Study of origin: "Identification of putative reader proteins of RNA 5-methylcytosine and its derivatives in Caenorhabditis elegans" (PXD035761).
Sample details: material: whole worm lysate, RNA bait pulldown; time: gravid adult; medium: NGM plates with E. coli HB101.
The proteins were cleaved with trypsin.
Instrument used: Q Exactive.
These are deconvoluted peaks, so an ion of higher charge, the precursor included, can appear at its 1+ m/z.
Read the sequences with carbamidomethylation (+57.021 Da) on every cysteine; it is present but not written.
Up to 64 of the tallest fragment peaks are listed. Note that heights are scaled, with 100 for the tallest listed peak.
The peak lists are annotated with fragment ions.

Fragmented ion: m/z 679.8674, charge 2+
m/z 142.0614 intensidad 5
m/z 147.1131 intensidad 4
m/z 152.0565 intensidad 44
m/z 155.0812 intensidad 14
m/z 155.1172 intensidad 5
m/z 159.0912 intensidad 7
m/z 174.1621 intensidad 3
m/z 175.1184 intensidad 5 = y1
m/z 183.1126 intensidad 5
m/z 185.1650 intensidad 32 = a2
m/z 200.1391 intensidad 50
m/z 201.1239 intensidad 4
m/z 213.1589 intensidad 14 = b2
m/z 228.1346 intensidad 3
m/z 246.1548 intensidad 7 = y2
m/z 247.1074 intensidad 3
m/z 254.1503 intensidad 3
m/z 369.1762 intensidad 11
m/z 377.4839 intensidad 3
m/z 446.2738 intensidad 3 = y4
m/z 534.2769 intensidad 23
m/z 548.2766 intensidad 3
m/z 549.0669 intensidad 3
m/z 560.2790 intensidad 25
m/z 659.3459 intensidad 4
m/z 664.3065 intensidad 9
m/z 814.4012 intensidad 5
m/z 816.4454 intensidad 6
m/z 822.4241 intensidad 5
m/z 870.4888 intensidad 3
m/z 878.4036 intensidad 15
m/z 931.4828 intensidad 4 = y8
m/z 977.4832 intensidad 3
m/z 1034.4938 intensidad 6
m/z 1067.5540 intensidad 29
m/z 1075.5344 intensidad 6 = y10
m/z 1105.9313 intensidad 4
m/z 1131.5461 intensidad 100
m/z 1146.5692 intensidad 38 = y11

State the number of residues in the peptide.
Peptide length = 13 residues.

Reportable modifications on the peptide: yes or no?
Negative.

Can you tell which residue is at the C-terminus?
Arginine [R].

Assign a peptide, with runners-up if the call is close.
VLAGSDLEQSLAR [99%]

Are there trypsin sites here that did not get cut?
None.